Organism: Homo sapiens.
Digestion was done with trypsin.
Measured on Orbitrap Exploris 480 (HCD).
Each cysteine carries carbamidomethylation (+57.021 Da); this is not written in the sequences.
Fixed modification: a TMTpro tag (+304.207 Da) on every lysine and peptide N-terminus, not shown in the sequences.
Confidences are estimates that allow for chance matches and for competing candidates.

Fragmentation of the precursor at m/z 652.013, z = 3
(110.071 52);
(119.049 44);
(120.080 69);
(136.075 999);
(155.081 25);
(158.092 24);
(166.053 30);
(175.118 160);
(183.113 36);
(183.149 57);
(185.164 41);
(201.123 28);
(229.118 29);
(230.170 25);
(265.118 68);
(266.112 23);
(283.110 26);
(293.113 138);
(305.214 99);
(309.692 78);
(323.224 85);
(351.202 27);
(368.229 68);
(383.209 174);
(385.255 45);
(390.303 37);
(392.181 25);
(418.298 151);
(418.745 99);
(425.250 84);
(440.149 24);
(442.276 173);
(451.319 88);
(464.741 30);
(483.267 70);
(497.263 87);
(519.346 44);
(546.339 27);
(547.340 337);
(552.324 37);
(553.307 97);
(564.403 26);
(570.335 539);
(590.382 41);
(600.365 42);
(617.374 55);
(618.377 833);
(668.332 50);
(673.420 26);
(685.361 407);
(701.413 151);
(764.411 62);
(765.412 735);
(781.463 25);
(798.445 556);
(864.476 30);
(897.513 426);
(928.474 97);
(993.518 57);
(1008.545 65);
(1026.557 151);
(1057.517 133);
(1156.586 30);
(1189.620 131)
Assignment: LEAM[Oxidation]YEVIDQGPIR - 99%
PTMs: oxidation on M4
Chemical formula: C80[13C]7H141N19[15N]2O27S
Explained intensity: 84%
Protein match: Coiled-coil domain-containing protein 80 (CCDC80, Q76M96)
Residues: 254-267
Measured neutral mass: 1953.017 Da
Order not fixed by the main ion series: P12-I13
Assigned peaks:
(110.071 52) unknown;
(119.049 44) unknown;
(120.080 69) unknown;
(136.075 999) imm Y;
(155.081 25) internal GP;
(158.092 24) y1-NH3;
(166.053 30) unknown;
(175.118 160) y1;
(183.113 36) unknown;
(183.149 57) unknown;
(185.164 41) unknown;
(201.123 28) internal EV-CO;
(229.118 29) internal EV;
(230.170 25) unknown;
(265.118 68) internal YE-CO;
(266.112 23) unknown;
(283.110 26) unknown;
(293.113 138) internal YE;
(305.214 99) intact tag;
(309.692 78) unknown;
(323.224 85) unknown;
(351.202 27) unknown;
(368.229 68) y3-NH3;
(383.209 174) unknown;
(385.255 45) y3;
(390.303 37) a1;
(392.181 25) internal YEV;
(418.298 151) b1;
(418.745 99) unknown;
(425.250 84) y4-NH3;
(440.149 24) internal M[Oxidation]YE;
(442.276 173) y4;
(451.319 88) unknown;
(464.741 30) unknown;
(483.267 70) unknown;
(497.263 87) unknown;
(519.346 44) a2;
(546.339 27) unknown;
(547.340 337) b2;
(552.324 37) unknown;
(553.307 97) y5-NH3;
(564.403 26) unknown;
(570.335 539) y5;
(590.382 41) a3;
(600.365 42) b3-H2O;
(617.374 55) unknown;
(618.377 833) b3;
(668.332 50) y6-NH3;
(673.420 26) unknown;
(685.361 407) y6;
(701.413 151) b4-CH4SO;
(764.411 62) unknown;
(765.412 735) b4;
(781.463 25) unknown;
(798.445 556) y7;
(864.476 30) b5-CH4SO;
(897.513 426) y8;
(928.474 97) b5;
(993.518 57) b6-CH4SO;
(1008.545 65) y9-H2O;
(1026.557 151) y9;
(1057.517 133) b6;
(1156.586 30) b7;
(1189.620 131) y10